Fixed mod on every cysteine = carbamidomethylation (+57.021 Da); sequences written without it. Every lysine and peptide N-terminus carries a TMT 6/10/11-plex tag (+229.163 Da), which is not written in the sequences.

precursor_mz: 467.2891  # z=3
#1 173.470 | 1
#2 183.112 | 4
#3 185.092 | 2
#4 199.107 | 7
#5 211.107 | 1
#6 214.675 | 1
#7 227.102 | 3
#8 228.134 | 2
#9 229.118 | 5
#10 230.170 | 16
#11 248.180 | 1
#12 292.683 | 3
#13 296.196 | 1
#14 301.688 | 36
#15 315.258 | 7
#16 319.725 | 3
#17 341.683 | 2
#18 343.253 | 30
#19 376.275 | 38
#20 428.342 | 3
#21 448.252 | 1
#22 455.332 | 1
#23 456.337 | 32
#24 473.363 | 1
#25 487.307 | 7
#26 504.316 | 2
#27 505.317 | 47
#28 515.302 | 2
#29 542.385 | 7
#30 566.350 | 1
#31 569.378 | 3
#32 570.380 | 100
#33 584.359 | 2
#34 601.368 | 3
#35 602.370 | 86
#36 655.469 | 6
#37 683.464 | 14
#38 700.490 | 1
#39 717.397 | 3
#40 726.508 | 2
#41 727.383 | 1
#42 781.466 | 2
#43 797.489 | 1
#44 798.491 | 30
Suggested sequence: LLNLDPEK (very strong, 99%)
PTMs: only the fixed ones
Chemical formula: C58[13C]8H112N12[15N]2O18
Precursor mass error: -2.4 ppm
Matched intensity: 93%
Bonds covered: 7 of 7
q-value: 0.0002
Source protein: acetyl-CoA C-acetyltransferase (CTHT_0054890, G0SBV1)
Protein positions: 334-341
Matched peaks:
* 199.107 = internal PE-CO
* 227.102 = internal PE
* 228.134 = internal LN
* 229.118 = internal LD
* 230.170 = intact tag
* 292.683 = y3-H2O(2+)
* 301.688 = y3(2+)
* 315.258 = a1
* 343.253 = b1
* 376.275 = y1
* 428.342 = a2
* 456.337 = b2
* 487.307 = y2-H2O
* 505.317 = y2
* 542.385 = a3
* 570.380 = b3
* 584.359 = y3-H2O
* 602.370 = y3
* 655.469 = a4
* 683.464 = b4
* 717.397 = y4
* 781.466 = b5-NH3
* 798.491 = b5

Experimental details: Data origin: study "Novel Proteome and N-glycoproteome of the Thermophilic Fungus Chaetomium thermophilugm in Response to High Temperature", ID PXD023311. Sample species: Thermochaetoides thermophila. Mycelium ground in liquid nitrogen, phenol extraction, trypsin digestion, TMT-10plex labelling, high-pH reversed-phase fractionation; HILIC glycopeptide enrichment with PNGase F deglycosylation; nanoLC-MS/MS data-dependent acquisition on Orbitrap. Recorded for this sample: strain: CGMCC 3.17990; material: mycelium; medium: CCM medium; time: 3 days growth; temperature: 30, 50 and 55 °C mixed in one TMT set; fraction: 3. Proteins were proteolysed with trypsin. Run on Q Exactive Plus, fragmented with HCD.